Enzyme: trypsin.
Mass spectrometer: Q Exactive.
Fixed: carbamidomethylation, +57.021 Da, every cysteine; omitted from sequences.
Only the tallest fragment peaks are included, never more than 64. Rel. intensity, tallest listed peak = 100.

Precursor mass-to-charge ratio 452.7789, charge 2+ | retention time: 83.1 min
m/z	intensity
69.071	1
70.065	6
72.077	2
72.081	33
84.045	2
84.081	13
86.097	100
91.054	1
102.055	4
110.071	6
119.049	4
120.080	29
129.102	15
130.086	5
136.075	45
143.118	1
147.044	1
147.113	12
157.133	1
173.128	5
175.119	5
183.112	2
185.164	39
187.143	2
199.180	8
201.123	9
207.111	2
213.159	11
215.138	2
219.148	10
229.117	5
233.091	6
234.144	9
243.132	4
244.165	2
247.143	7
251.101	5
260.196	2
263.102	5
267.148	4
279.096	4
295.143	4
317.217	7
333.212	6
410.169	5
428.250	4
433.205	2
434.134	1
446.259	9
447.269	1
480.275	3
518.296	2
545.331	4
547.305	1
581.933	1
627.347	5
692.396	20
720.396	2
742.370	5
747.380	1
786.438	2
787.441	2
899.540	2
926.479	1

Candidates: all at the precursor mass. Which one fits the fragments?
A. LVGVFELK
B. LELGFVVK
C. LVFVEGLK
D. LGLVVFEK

Final answer: C, LVFVEGLK. Matched fragment ions of the b and y series: 4 for A, 2 for B, 7 for C and 1 for D.

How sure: 99%
Ion assignments: 147.113 (y(1)), 260.196 (y(2)), 317.217 (y(3)), 446.259 (y(4)), 545.331 (y(5)), 692.396 (y(6)), 213.159 (b(2)), 129.102 (y(1)-18), 130.086 (y(1)-17), 428.250 (y(4)-18), 627.347 (b(6)-18), 185.164 (a(2)), 201.123 (internal VE-28), 219.148 (internal VF-28), 229.117 (internal VE), 247.143 (internal VF), 433.205 (internal FVEG), 72.081 (imm V), 84.045 (imm E-18), 84.081 (imm K-17), 86.097 (imm L/I), 102.055 (imm E), 120.080 (imm F)